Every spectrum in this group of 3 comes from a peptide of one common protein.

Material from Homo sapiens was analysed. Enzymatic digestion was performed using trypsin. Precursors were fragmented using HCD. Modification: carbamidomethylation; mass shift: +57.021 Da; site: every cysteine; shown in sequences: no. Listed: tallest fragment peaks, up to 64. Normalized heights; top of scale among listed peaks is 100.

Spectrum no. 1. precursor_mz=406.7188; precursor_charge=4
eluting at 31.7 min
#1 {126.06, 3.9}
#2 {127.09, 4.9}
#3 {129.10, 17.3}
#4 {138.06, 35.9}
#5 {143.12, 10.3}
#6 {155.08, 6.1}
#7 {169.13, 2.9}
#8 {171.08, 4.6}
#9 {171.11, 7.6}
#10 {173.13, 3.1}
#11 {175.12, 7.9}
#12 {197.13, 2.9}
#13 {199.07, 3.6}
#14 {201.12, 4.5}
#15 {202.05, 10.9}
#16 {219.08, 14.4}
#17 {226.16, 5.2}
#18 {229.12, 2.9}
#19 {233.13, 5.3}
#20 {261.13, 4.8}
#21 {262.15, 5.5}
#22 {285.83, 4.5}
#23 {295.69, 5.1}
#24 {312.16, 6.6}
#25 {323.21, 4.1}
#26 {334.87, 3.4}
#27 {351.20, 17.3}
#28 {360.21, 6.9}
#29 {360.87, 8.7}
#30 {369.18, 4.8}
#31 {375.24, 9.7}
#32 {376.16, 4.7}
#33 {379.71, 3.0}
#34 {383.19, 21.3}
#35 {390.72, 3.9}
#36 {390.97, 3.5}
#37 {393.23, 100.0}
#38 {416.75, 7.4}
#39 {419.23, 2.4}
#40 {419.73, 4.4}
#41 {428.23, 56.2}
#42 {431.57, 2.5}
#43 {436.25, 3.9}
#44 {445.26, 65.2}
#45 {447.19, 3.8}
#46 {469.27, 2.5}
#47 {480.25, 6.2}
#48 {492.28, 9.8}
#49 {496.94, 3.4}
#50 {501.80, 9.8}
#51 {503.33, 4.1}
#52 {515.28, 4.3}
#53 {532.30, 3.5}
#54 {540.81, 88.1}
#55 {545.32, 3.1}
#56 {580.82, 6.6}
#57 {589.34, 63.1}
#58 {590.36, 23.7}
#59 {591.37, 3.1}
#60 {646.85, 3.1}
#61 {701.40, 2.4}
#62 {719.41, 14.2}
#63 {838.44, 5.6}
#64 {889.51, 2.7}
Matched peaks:
y1 +R	175.12
y4 +GPW	515.28
y6²⁺ +SR	379.71
y7²⁺ +P	428.23
y7³⁺	285.83
y8²⁺ +K	492.28
y9²⁺ +P	540.81
y9³⁺	360.87
y10²⁺ +P	589.34
y10³⁺	393.23
y11²⁺ +D	646.85
y11³⁺	431.57
y12³⁺ +L	469.27
b2 +AM(+15.99)	219.08
b4 +LD	447.19
y7-NH3	838.44
y7-H2O²⁺	419.23
y7-NH3²⁺	419.73
y9-NH3²⁺	532.30
y10-NH3²⁺	580.82
b2-CH4SO	155.08
b4-CH4SO	383.19
b5-CH4SO	480.25
p-CH4SO⁴⁺	390.72
internal LD-CO	201.12
internal PK	226.16
internal LD	229.12
internal M(+15.99)L-CO	233.13
internal M(+15.99)L	261.13
internal PPK	323.21
internal M(+15.99)LD	376.16
p-CH4SO⁴⁺ M+1	390.97
Proposed sequence: AM(+15.99)LDPPKPSRGPWR
Confidence: confident, 99%
Could also be: none close

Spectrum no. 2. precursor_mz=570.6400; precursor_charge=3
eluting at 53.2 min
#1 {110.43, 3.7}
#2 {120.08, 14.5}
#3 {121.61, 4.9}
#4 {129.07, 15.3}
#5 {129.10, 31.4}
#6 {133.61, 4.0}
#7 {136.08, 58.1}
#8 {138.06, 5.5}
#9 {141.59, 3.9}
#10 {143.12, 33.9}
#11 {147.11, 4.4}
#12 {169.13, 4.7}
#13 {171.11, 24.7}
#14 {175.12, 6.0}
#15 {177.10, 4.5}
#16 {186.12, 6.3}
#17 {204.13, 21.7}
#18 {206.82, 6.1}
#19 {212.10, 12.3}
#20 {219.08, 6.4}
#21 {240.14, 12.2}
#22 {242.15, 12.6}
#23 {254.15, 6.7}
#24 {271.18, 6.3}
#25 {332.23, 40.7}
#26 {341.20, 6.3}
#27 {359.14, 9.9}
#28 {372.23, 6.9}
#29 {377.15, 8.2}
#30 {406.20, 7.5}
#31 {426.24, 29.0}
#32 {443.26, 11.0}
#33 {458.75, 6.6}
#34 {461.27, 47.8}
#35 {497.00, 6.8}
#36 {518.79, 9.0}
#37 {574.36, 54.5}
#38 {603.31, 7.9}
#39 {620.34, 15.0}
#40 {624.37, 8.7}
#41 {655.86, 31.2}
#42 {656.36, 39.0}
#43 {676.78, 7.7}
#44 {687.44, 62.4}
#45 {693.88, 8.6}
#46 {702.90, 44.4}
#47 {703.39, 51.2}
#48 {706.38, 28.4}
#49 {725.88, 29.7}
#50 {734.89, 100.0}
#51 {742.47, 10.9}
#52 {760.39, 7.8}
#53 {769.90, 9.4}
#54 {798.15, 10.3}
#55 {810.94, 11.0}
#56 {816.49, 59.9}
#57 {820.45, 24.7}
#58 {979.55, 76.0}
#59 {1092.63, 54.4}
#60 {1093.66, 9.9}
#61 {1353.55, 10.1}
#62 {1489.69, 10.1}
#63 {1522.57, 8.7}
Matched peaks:
y1 +K	147.11
y2 +G	204.13
y3 +K	332.23
y4 +E	461.27
y5 +I	574.36
y6 +L	687.44
y7 +E	816.49
y8 +Y	979.55
y9 +L	1092.63
y10²⁺ +M(+15.99)	620.34
y11²⁺ +A	655.86
y12²⁺ +T	706.38
y13²⁺ +G	734.89
b2 +AG	129.07
b3 +L	242.15
y1-H2O	129.10
y2-H2O	186.12
y4-H2O	443.26
y13-H2O²⁺	725.88
y15-H2O²⁺	810.94
internal GL-CO	143.12
internal GL	171.11
internal AM(+15.99)	219.08
internal GTAM(+15.99)	377.15
internal LYE	406.20
imm(Y)	136.08
y11²⁺ M+1	656.36
Proposed sequence: AGLGTAM(+15.99)LYELIEKGK
Confidence: probable, 90%
Could also be: none close

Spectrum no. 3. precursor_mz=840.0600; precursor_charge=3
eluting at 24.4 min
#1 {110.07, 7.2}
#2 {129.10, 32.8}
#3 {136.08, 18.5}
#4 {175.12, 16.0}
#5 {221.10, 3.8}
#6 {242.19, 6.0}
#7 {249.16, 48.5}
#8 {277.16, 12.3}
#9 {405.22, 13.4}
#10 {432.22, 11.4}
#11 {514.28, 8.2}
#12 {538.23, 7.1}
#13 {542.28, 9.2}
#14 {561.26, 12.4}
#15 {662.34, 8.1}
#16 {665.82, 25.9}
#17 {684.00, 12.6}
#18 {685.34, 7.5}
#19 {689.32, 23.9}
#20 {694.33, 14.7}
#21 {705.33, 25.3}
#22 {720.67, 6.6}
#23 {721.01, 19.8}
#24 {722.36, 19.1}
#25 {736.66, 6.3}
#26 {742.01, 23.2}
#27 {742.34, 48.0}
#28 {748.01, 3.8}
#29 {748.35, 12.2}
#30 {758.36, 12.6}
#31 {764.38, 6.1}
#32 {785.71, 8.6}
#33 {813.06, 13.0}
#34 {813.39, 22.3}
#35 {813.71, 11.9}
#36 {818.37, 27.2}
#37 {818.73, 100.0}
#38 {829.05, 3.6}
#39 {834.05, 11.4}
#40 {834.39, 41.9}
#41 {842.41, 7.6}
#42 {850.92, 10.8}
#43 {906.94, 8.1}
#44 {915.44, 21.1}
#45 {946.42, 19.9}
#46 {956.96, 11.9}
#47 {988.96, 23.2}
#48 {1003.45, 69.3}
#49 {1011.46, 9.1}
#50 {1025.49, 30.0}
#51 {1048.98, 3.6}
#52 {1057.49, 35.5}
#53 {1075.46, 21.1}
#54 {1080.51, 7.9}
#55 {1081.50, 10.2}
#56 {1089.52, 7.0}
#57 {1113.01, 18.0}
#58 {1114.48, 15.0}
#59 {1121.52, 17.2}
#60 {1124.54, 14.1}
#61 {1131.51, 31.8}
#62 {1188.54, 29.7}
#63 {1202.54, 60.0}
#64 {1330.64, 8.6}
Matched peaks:
y1 +R	175.12
y3 +QE	432.22
y4 +E	561.26
y5 +Q	689.32
y6 +E	818.37
y8 +GQ	1003.45
y9 +Q	1131.51
y10 +A	1202.54
y11 +K	1330.64
y11²⁺	665.82
y12²⁺ +L	722.36
y16²⁺	988.96
y17²⁺ +H	1057.49
y17³⁺	705.33
y18²⁺ +Q	1121.52
y18³⁺	748.01
y19³⁺ +I	785.71
b2 +YI	277.16
b3 +Q	405.22
b4 +H	542.28
b7 +M(+15.99)EQ	946.42
b8 +E	1075.46
b8²⁺	538.23
b9 +L	1188.54
b11²⁺ +KA	694.33
b12²⁺ +Q	758.36
b14²⁺ +GQ	850.92
b15²⁺ +E	915.44
y9-NH3	1114.48
y15-NH3²⁺	906.94
y16-CH4SO²⁺	956.96
y17-CH4SO²⁺	1025.49
y17-NH3²⁺	1048.98
y18-CH4SO²⁺	1089.52
y18-NH3²⁺	1113.01
b8-CH4SO	1011.46
b9-CH4SO	1124.54
b11-H2O²⁺	685.34
b14-NH3²⁺	842.41
a2	249.16
a4	514.28
p-CH4SO³⁺	818.73
p-H2O³⁺	834.05
p-NH3³⁺	834.39
internal LK	242.19
imm(H)	110.07
imm(Y)	136.08
Proposed sequence: YIQHM(+15.99)EQELKAQGQEQEQER
Confidence: confident, 99%
Could also be: none close

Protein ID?
E3 ubiquitin-protein ligase RNF25 (RNF25, Q96BH1).

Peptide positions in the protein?
AGLGTAMLYELIEKGK (107-122), YIQHMEQELKAQGQEQEQER (165-184), AMLDPPKPSRGPWR (335-348).

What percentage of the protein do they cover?
11% coverage, from 50 of 459 residues.